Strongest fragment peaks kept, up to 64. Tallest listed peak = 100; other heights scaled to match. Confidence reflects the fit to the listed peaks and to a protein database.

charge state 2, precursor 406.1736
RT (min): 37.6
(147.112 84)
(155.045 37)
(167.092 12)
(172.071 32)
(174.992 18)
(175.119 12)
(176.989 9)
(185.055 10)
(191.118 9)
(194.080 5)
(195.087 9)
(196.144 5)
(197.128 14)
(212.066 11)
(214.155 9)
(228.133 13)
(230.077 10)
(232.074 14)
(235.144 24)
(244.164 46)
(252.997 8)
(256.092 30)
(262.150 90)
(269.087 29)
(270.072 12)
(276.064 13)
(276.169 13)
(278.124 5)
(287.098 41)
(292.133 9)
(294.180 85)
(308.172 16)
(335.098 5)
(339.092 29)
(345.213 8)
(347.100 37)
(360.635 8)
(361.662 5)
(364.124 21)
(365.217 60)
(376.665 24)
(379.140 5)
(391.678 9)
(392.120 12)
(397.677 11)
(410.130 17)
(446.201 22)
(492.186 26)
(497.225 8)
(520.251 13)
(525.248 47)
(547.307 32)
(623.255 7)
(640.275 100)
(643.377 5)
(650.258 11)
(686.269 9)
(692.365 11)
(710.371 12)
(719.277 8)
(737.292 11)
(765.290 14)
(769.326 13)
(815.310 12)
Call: GNDC(cam)AFK, 0.99
Precursor error: -0.5 ppm
Bond coverage: 5 of 6
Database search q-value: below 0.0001
Taxon: Bdellovibrio bacteriovorus
Measured neutral mass: 810.333 Da
Order not fixed by the main ion series: G1-N2
Annotation: y1 (147.112); b2-NH3 (155.045); b2 (172.071); internal ND (230.077); internal C(cam)A (232.074); b3-H2O (269.087); b3-NH3 (270.072); internal DC(cam) (276.064); y2-H2O (276.169); b3 (287.098); y2 (294.180); internal DC(cam)A (347.100); y3 (365.217); internal C(cam)AF (379.140); y4 (525.248); y5 (640.275); y6-NH3 (737.292)

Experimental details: The sample: organism: Bdellovibrio bacteriovorus; material: cells; extract: whole cell extract; method: Q Exactive, HCD, 120 min gradient. Protein cleavage by trypsin. MS2 fragmentation method: HCD.